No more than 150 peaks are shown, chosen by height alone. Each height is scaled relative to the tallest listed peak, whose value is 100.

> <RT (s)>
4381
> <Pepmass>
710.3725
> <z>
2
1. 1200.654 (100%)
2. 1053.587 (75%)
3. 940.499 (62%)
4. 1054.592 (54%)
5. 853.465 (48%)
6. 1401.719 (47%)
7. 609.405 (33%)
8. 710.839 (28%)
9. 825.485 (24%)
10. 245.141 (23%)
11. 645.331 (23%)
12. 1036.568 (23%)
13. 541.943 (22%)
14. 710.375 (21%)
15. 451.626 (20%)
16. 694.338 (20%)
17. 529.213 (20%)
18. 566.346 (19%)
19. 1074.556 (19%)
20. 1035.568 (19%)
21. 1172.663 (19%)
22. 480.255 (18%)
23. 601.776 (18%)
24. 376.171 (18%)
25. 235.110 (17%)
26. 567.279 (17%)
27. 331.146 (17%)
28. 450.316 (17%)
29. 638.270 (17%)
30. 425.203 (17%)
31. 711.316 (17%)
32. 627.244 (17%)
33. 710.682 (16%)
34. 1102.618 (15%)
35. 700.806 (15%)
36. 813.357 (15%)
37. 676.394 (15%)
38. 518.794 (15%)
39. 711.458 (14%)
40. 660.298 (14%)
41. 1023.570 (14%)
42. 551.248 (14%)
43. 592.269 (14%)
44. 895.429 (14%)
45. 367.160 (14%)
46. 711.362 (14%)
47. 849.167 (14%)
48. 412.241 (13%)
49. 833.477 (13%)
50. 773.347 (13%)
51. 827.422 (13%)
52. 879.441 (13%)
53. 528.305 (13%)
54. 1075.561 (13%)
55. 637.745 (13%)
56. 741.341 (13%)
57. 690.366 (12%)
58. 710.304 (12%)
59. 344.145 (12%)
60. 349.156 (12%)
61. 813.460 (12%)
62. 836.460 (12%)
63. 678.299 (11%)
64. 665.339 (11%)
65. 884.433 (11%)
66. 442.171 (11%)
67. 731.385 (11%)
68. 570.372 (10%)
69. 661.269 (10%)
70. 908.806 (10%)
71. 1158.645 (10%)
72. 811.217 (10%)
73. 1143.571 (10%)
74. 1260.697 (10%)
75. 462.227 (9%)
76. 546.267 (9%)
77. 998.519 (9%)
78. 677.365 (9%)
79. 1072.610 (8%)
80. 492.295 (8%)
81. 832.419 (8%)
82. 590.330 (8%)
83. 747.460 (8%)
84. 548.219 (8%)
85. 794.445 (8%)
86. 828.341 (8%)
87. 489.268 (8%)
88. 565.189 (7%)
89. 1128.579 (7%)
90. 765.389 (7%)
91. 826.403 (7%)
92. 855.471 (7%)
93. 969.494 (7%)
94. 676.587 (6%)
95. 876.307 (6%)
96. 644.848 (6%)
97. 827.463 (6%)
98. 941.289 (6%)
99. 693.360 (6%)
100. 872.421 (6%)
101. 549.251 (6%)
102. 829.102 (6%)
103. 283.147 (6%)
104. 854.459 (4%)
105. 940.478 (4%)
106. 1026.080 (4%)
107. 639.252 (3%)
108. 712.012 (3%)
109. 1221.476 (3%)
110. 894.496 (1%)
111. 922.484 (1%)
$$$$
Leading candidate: (+26)-IKIDIDESLFSN (confidence 35%)
Fragment annotation: 367.160 = y3 +FSN; 567.279 = y5 +SL; 609.405 = b5; 853.465 = b7 +DE; 940.499 = b8 +S; 1053.587 = b9 +L; 1200.654 = b10 +F; 349.156 = y3-H2O; 922.484 = b8-H2O; 1035.568 = b9-H2O; 1036.568 = b9-NH3; 1172.663 = a10; 710.375 = parent^2+; 344.145 = DID internal; 1054.592 = b9 isotope

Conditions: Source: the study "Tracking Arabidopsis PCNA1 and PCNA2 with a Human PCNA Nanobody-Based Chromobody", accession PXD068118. Species sampled: Arabidopsis thaliana. Conditions of this sample: material: flower buds; genotype: pPCNA1-PCNA1-TagRFP expressing; treatment: pull-down with RFP-Trap; extract: formaldehyde cross-linked RFP-Trap immunoprecipitate. The digestion used trypsin. The instrument used was timsTOF Pro 2.